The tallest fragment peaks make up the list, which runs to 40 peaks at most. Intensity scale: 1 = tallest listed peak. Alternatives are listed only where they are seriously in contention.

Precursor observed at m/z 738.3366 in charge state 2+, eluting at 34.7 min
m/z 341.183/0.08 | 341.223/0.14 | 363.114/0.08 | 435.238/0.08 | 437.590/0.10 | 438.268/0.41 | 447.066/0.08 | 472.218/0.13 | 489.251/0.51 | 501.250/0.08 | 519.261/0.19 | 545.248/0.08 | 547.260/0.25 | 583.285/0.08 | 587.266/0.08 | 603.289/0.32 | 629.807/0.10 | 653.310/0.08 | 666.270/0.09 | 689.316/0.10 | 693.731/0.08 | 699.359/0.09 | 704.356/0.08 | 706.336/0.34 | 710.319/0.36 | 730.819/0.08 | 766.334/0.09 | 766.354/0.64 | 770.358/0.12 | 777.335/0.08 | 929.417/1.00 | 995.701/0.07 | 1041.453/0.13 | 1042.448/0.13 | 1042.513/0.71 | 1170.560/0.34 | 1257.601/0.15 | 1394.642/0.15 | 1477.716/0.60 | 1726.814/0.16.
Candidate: M[Oxidation]ASQIYYNPNMK
Chance of being right: 0.99
Mods: oxidation on M1 | Formula: C64H98N16O20S2 | Precursor mass error: +0.1 ppm | Matched intensity: 58% | Backbone bonds with an ion: 7 of 11 | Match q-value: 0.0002 | Precursor neutral mass: 1474.659 Da
Peak annotations: 489.251 (y4+) | 603.289 (y5+ +N) | 766.354 (y6+ +Y) | 929.417 (y7+ +Y) | 1042.513 (y8+ +I) | 1170.560 (y9+ +Q) | 1257.601 (y10+ +S) | 547.260 (b5+) | 710.319 (b6+ +Y) | 472.218 (y4-NH3+) | 519.261 (a5+) | 706.336 (precursor-CH4SO++)

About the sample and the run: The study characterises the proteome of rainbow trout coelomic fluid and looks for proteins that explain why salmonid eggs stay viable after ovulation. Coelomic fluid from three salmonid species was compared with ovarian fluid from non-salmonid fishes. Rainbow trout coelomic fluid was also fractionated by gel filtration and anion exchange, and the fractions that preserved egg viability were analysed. The digest was prepared with trypsin. MS instrument: timsTOF Pro.